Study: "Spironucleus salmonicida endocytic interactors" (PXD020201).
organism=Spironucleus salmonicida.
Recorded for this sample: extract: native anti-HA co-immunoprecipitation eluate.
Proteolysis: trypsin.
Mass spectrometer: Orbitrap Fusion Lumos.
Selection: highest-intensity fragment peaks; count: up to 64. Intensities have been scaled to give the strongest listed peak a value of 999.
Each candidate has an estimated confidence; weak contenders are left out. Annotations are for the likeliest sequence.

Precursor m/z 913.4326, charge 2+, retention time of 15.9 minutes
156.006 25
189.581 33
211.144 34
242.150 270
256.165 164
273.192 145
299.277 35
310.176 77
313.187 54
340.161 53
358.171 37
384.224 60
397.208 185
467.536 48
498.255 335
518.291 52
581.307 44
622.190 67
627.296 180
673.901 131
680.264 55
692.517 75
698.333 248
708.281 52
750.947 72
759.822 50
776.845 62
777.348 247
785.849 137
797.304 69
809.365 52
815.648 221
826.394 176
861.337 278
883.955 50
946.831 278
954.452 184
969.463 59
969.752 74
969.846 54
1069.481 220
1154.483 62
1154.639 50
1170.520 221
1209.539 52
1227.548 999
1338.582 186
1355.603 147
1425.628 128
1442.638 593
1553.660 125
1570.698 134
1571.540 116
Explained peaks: 310.176 y2 +YK, 397.208 y3 +S, 498.255 y4 +T, 627.296 y5 +E, 698.333 y6 +A, 826.394 y7 +Q, 954.452 y8 +Q, 1069.481 y9 +D, 1170.520 y10 +T, 1227.548 y11 +G, 1355.603 y12 +Q, 1442.638 y13 +S, 1570.698 y14 +Q, 785.849 y14^2, 256.165 b3 +AAI, 384.224 b4 +Q, 809.365 y7-NH3, 1209.539 y11-H2O, 1338.582 y12-NH3, 1553.660 y14-NH3, 776.845 y14-H2O^2, 581.307 b6-H2O, 242.150 internal IQ, 313.187 internal AIQ
ID: AAIQSQGTDQQAETSYK
Estimated probability: 99%
Molecular formula: C75H120N22O31; Calculated monoisotopic mass: 1824.8490 Da; Error: +0.9 ppm; Cleavages seen: 13 of 16; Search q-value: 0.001; Source protein: Eukaryotic translation initiation factor 2 beta subunit (SS50377_10975, V6LW66); Position in protein: 94-110; Protein's organism: Spironucleus salmonicida; Order not shown by the fragments: A1-I3, Y16-K17